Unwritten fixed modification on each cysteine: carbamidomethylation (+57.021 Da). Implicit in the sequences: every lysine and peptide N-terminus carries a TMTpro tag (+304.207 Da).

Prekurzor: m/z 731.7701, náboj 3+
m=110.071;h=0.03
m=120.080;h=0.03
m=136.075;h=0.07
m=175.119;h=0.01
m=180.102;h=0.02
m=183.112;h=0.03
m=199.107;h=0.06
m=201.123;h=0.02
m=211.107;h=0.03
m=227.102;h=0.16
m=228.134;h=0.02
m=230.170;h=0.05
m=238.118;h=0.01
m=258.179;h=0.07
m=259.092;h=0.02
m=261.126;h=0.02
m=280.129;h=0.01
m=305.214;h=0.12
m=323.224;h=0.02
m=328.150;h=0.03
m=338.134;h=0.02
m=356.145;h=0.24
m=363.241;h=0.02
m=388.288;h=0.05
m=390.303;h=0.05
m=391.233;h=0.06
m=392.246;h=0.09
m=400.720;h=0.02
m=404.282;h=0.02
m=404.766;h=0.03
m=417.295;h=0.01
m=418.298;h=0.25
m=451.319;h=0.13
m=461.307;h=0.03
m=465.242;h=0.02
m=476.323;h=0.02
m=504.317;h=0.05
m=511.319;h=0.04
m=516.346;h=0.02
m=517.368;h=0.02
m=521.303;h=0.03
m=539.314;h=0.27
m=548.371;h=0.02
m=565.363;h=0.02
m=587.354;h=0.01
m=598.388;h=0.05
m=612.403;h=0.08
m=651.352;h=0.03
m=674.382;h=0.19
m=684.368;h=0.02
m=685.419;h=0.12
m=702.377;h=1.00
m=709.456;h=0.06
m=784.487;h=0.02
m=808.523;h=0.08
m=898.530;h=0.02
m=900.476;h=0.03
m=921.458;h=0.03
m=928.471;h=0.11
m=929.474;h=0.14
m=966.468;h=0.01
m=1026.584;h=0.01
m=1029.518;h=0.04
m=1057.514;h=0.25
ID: IPPPVIM[+15.9949]VQNVSFK [very strong, 99%]
PTMs: oxidation on M7 | Elemental formula: C90[13C]14H171N19[15N]4O25S | Precursor mass error: -0.2 ppm | Backbone bonds with an ion: 10 of 13 | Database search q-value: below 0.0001 | Organism: Mus musculus | Order not fixed by the main ion series: I6-V8
Fragment annotation:
  451.32 y1
  598.39 y2
  685.42 y3
  784.49 y4
  898.53 y5
  1026.58 y6
  418.30 b1
  612.40 b3
  709.46 b4
  808.52 b5
  390.30 a1
  120.08 Imm-F
  305.21 tag ion

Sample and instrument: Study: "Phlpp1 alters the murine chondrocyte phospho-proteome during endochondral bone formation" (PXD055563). The sample analysed here came from Mus musculus. Experimental condition: material: chondrocytes; extract: total protein (unenriched); fraction: 09. The protease here was trypsin. Tandem mass spectra were obtained on Orbitrap Fusion Lumos.